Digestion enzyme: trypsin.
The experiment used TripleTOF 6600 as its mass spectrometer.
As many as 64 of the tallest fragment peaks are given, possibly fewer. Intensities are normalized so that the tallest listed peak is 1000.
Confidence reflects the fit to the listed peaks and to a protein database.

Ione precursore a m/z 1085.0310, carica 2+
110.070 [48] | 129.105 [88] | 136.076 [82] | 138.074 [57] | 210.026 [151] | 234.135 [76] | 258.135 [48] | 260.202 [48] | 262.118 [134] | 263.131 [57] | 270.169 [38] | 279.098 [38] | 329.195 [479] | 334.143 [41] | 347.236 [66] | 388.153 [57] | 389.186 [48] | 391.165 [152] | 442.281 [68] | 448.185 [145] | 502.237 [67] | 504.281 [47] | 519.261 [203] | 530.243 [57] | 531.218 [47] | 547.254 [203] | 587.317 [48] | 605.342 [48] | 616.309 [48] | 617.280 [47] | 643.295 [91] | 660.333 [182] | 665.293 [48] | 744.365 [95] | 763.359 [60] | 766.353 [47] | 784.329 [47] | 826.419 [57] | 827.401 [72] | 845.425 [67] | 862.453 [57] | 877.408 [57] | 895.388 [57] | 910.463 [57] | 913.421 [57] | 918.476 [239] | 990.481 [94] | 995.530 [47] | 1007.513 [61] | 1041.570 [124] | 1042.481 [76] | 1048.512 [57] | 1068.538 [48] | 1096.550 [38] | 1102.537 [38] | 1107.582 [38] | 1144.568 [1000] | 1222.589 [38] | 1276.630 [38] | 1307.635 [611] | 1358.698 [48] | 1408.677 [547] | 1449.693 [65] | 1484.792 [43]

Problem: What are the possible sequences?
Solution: NFEGVITTYPEPESYIPGR
Match confidence: confident, 99%

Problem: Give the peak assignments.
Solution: 329.195 = y3, 442.281 = y4, 605.342 = y5, 918.476 = y8, 1144.568 = y10, 1307.635 = y11, 1408.677 = y12, 262.118 = b2, 391.165 = b3, 448.185 = b4, 547.254 = b5, 660.333 = b6, 744.365 = b7-NH3, 519.261 = a5, 334.143 = internal FEG, 136.076 = immonium Y

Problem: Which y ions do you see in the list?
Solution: y3, y4, y5, y8, y10, y11 and y12.

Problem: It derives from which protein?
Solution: L-lysine 2,3-aminomutase (kamA, A0A9X4WLJ6), residues 366 to 384; number of other genes with the same peptide: 5.